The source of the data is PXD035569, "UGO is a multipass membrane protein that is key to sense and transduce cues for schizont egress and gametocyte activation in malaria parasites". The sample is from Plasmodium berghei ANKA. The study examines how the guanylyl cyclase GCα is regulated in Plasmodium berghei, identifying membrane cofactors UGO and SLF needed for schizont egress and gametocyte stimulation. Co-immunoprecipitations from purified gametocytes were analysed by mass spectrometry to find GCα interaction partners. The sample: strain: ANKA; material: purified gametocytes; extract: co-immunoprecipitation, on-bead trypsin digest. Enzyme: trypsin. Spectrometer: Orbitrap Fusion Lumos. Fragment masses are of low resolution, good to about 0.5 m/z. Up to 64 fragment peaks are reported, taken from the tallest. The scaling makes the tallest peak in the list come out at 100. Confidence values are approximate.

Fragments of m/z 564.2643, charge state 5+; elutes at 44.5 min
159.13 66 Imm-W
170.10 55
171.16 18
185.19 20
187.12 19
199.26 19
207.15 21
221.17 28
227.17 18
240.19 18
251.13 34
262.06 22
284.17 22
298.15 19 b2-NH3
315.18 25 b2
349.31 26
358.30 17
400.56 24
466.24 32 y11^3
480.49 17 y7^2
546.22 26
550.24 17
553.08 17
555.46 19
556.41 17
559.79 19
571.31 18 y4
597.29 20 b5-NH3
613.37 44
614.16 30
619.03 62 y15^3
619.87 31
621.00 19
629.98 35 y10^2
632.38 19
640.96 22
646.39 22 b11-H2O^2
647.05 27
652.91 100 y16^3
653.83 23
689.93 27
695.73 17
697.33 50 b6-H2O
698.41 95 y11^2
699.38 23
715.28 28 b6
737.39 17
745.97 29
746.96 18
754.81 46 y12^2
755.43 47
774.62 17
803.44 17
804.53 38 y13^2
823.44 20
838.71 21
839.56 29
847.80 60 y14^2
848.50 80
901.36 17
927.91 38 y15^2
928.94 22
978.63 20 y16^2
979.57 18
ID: WQQGNTFTC[Carbamidomethyl]SVLHEGLHNHH[Carbamidomethyl]TEK (35%) / WQQGNTFTC[Carbamidomethyl]SVLHEGLHNHHTE[Carbamidomethyl]K (15%) / WQQGNTFTC[Carbamidomethyl]SVLHEGLH[Carbamidomethyl]NHHTEK (10%) / WQQGNTFTC[Carbamidomethyl]SVLHEGLHNH[Carbamidomethyl]HTEK (10%) / anything else (30%)
Observed mass: 2816.285 Da